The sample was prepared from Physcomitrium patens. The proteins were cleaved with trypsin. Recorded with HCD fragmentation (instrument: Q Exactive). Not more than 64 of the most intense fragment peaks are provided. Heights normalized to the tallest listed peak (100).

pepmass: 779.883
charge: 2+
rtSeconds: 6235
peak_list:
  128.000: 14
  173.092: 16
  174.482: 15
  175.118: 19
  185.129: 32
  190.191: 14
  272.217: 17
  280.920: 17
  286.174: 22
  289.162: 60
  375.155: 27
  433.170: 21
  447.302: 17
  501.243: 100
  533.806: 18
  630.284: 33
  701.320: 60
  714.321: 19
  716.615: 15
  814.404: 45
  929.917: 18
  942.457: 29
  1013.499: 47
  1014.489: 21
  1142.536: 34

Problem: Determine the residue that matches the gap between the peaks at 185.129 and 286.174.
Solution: Between the peaks lies a gap of 101.045, matching threonine (T), for which the residue mass is 101.048.

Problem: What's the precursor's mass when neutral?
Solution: It is 1557.751 Da, since (m/z − 1.00728) × 2 gives that value.

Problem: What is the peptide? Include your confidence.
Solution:
* IATMEAQLAEPDNR	99%

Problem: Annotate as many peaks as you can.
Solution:
- internal AT, 173.09
- y1, 175.12
- b2, 185.13
- b3, 286.17
- y2, 289.16
- y4, 501.24
- y5, 630.28
- y6, 701.32
- y13-18(2+), 714.32
- y7, 814.40
- y8, 942.46
- y9, 1013.50
- y10, 1142.54

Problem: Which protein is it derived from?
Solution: TCHQD class glutathione S-transferase (LOC112290949, A0A7I4ANA2), residues 210 to 223 (other genes whose proteins hold it: 1).

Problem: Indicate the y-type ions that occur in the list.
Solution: y1, y2, y4, y5, y6, y7, y8, y9 and y10.

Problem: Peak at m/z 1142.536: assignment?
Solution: The ion observed at m/z 1142.536 is y10. It represents the last 10 residues (EAQLAEPDNR), charge 1+.

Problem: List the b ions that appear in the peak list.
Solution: b2 and b3.